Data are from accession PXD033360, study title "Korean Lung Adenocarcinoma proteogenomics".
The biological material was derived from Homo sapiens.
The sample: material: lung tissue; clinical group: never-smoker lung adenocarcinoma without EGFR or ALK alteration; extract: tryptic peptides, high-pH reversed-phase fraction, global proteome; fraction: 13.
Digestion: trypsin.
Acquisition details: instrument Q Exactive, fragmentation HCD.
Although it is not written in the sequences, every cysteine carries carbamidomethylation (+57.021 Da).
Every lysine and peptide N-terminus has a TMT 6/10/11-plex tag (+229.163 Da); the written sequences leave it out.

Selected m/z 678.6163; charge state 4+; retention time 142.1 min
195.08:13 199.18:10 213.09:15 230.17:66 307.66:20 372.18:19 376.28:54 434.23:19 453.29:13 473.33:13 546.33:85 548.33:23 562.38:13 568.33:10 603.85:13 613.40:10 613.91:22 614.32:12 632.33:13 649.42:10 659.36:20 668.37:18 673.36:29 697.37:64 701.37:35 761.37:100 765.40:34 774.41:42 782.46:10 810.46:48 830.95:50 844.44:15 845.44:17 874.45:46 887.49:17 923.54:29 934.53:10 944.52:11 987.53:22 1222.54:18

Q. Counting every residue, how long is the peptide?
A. It has 17 residues.

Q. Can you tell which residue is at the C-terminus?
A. Lysine (K).

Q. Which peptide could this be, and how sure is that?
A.
* M(+15.99)GPTELLIEM(+15.99)EDWKGDK [very likely, 90%]

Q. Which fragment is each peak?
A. tag ion at 230.17 | y1 at 376.28 | b2 at 434.23 | y4^2 at 453.29 | y5^2 at 546.33 | y3 at 548.33 | b4-CH4SO at 568.33 | y6^2 at 603.85 | b4-H2O at 614.32 | b4 at 632.33 | y7-H2O^2 at 659.36 | y7^2 at 668.37 | b5-CH4SO at 697.37 | b5 at 761.37 | b6-CH4SO at 810.46 | b6 at 874.45 | b7-CH4SO at 923.54 | b7 at 987.53